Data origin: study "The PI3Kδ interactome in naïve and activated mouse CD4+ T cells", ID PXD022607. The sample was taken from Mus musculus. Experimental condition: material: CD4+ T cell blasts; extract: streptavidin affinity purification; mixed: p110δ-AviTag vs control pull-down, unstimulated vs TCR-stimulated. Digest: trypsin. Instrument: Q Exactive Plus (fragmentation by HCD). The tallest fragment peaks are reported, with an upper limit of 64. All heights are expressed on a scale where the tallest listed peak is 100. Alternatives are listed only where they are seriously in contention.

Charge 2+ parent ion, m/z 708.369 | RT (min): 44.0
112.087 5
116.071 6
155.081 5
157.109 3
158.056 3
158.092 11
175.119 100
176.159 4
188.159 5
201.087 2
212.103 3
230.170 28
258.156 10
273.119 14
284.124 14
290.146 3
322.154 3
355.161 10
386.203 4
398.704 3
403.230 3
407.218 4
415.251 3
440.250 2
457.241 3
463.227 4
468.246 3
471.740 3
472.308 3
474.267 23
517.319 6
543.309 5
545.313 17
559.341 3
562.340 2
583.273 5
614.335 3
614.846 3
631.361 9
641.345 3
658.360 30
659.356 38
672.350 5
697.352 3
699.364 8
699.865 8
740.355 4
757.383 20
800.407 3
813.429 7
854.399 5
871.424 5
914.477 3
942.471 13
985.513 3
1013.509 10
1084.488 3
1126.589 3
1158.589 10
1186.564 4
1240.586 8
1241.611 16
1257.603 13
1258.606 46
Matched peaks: 175.12 (y1+) | 290.15 (y2+) | 403.23 (y3+) | 474.27 (y4+) | 757.38 (y7+) | 871.42 (y8+) | 545.31 (b2+) | 659.36 (b3+) | 813.43 (b5+) | 407.22 (b5++) | 942.47 (b6+) | 471.74 (b6++) | 1013.51 (b7+) | 1126.59 (b8+) | 1241.61 (b9+) | 157.11 (y1-H2O+) | 158.09 (y1-NH3+) | 273.12 (y2-NH3+) | 386.20 (y3-NH3+) | 457.24 (y4-NH3+) | 322.15 (y6-NH3++) | 740.36 (y7-NH3+) | 854.40 (y8-NH3+) | 641.35 (b3-H2O+) | 398.70 (b5-NH3++) | 463.23 (b6-NH3++) | 517.32 (a2+) | 631.36 (a3+) | 914.48 (a6+) | 985.51 (a7+) | 699.36 (prec-H2O++) | 155.08 (internal-PG) | 201.09 (internal-EA) | 212.10 (internal-NP) | 284.12 (internal-PGE) | 355.16 (internal-PGEA) | 468.25 (internal-PGEAL) | 583.27 (internal-PGEALD) | 112.09 (imm. R-NH3) | 230.17 (intact tag) | 699.87 (prec-H2O++ 13C)
Peptide: (tmt)-SK(succ)NPGEALDR [0.90]
Monoisotopic mass: 1414.7255 Da; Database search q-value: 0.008; Observed mass: 1414.723 Da; Stretches of unproven order: S1-K2, P4-G5